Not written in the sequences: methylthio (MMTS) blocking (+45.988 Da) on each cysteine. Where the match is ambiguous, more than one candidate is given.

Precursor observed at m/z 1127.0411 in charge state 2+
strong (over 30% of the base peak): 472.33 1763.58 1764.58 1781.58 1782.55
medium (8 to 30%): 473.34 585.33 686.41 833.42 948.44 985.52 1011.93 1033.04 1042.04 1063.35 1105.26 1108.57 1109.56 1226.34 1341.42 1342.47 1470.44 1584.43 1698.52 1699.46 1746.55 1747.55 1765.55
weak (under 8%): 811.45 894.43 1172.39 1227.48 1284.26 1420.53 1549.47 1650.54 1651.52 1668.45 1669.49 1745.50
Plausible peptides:
  GLLGTLNNEDYDDFTLPNNK [near certain]
Error: +3.5 ppm; Bond coverage: 13 of 19; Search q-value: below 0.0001; Precursor neutral mass: 2252.068 Da; Stretches of unproven order: G1-L2, G4-L6, P17-K20
Identified fragments: 472.33 = y4; 473.34 = y4 13C; 585.33 = y5; 686.41 = y6; 833.42 = y7; 894.43 = b9-H2O; 948.44 = y8; 985.52 = y17++; 1033.04 = y18-H2O++; 1042.04 = y18++; 1063.35 = y9; 1172.39 = b11-H2O; 1226.34 = y10; 1227.48 = y10 13C; 1341.42 = y11; 1342.47 = y11 13C; 1420.53 = b13; 1470.44 = y12; 1549.47 = b14-H2O; 1584.43 = y13; 1650.54 = b15-H2O; 1668.45 = b15; 1669.49 = b15 13C; 1698.52 = y14; 1699.46 = y14 13C; 1763.58 = b16-H2O; 1764.58 = b16-NH3; 1765.55 = b16-NH3 13C; 1781.58 = b16; 1782.55 = b16 13C

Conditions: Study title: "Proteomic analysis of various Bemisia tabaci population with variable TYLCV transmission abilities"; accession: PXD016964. Sample: Bemisia tabaci. Experimental condition: material: whole adult insects; medium: cotton seedlings. Proteolysis: trypsin. Source instrument: LTQ Orbitrap Velos. Fragment masses are of low resolution, good to about 0.5 m/z.